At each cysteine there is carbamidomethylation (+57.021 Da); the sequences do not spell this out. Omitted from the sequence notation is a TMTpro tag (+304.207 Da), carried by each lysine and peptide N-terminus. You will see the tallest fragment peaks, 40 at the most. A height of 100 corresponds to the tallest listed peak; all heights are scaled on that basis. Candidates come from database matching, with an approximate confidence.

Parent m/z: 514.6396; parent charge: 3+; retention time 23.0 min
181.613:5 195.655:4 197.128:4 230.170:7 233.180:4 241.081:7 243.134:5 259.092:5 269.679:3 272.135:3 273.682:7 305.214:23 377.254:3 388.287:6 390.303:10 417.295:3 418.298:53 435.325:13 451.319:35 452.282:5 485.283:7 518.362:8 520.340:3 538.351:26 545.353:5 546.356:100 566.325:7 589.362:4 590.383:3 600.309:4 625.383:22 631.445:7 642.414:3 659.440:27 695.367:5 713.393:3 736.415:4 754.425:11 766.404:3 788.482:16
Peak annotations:
241.081  internal EE-H2O
243.134  internal IE
259.092  internal EE
269.679  y2^2+
305.214  tag ion
390.303  a1
418.298  b1
451.319  y1
518.362  a2
520.340  y2-H2O
538.351  y2
546.356  b2
625.383  y3
631.445  a3
642.414  b3-NH3
659.440  b3
736.415  y4-H2O
754.425  y4
788.482  b4
Candidate peptides:
1. LQIEESSK - 0.99
Modifications: only the fixed ones
Monoisotopic mass: 1540.8958 Da
Explained intensity: 78%
Cleavages seen: 7 of 7
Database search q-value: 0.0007
From protein: General transcription factor IIF subunit 2 (GTF2F2, P13984)
Protein's organism: Homo sapiens
Order not fixed by the main ion series: none

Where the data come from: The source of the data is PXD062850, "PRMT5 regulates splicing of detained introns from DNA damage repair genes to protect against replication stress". Species: Homo sapiens. The sample: material: Merkel cell carcinoma cells. The sample was digested using trypsin. MS instrument: Orbitrap Eclipse | fragmentation: HCD.